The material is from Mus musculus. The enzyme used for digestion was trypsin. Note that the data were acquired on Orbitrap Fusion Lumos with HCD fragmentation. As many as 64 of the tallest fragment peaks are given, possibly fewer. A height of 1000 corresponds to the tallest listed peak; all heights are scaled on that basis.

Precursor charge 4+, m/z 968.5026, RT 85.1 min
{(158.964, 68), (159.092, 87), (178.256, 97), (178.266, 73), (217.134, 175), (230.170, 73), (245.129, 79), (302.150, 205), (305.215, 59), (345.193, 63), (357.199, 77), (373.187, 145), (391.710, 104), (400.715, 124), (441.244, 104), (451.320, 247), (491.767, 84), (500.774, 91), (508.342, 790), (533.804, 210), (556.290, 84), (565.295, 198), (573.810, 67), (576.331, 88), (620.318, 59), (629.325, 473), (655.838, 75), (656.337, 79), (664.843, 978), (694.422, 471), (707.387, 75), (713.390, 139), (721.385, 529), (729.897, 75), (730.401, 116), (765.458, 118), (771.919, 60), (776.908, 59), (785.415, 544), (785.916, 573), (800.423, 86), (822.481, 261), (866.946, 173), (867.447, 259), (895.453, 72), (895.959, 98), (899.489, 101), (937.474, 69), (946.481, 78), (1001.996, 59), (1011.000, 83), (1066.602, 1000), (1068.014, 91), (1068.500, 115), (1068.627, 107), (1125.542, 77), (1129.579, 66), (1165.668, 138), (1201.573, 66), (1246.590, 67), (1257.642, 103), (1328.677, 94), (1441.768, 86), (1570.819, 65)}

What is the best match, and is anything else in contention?
[TMTpro]-EAAHSVTEQAIQYGTEDNSTAVVVPFGAWGK[TMTpro]
Estimated confidence: secure

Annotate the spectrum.
159.092,immonium W
217.134,int. PF-CO
245.129,int. PF
302.150,int. PFG
305.215,cleaved tag
357.199,b4++
373.187,int. PFGA
391.710,b5-H2O++
400.715,b5++
441.244,b6-H2O++
451.320,y1
491.767,b7-H2O++
500.774,b7++
508.342,y2
533.804,y7++
556.290,b8-H2O++
565.295,b8++
576.331,b3
620.318,b9-H2O++
629.325,b9++
655.838,b10-H2O++
656.337,b10-H2O++ M+1
664.843,b10++
694.422,y3
713.390,b4
721.385,b11++
765.458,y4
776.908,b12-NH3++
785.415,b12++
785.916,b12++ M+1
800.423,b5
822.481,y5
866.946,b13++
867.447,b13++ M+1
895.453,b14++
895.959,b14++ M+1
899.489,b6
937.474,b15-NH3++
1001.996,b16-NH3++
1066.602,y7
1068.014,b17++
1129.579,b8
1165.668,y8
1257.642,b9
1328.677,b10
1441.768,b11